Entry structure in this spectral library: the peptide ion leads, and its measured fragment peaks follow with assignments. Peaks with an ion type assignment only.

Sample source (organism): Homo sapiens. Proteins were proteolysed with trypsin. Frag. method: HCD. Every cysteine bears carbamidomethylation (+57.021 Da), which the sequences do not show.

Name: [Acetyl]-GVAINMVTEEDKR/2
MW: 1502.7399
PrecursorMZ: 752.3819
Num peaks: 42
157.134 4 internal-AI-CO
171.113 3 a2
175.120 8 y1
185.129 3 internal-AI
199.109 48 b2
228.135 4 internal-IN
242.151 8 a3
246.092 2 internal-NM
270.146 100 b3
299.173 5 internal-AIN
303.215 32 y2
345.160 1 internal-NMV
355.234 3 a4
359.177 2 internal-INM
383.230 28 b4
418.244 4 y3
497.274 11 b5
504.246 3 y8++
547.285 6 y4
552.757 1 y9-NH3++
561.268 10 y9++
609.297 2 y10-NH3++
617.811 9 y10++
628.314 14 b6
644.815 2 y11-NH3++
653.329 9 y11++
676.329 7 y5
702.868 2 y12++
727.381 2 b7
743.373 2 prec-H2O++
743.870 4 prec-NH3++
777.377 39 y6
858.430 1 y7-H2O
876.446 35 y7
1007.487 24 y8
1103.522 2 y9-H2O
1104.505 12 y9-NH3
1121.531 65 y9
1217.592 4 y10-NH3
1234.617 18 y10
1288.626 2 y11-NH3
1305.654 6 y11
Estimated confidence: high

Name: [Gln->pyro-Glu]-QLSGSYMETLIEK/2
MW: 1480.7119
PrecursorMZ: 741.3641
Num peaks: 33
197.129 12 a2
201.124 7 internal-LS
214.082 17 internal-SGS-H2O
215.139 7 internal-TL
225.123 8 b2
232.093 10 internal-SGS
258.145 24 y2-H2O
276.156 29 y2
284.159 6 a3
294.145 27 b3-H2O
312.155 28 b3
351.167 23 b4-H2O
362.138 6 internal-MET
369.176 18 b4
389.239 25 y3
428.214 7 a5
438.199 51 b5-H2O
456.209 22 b5
475.223 7 internal-METL
502.324 18 y4
576.783 6 y10-H2O++
601.262 22 b6-H2O
603.372 32 y5
619.270 11 b6
714.399 8 y6-H2O
732.412 59 y6
750.314 9 b7
845.447 5 y7-H2O
863.454 100 y7
1008.511 6 y8-H2O
1026.516 60 y8
1113.553 16 y9
1170.569 13 y10
Estimated confidence: high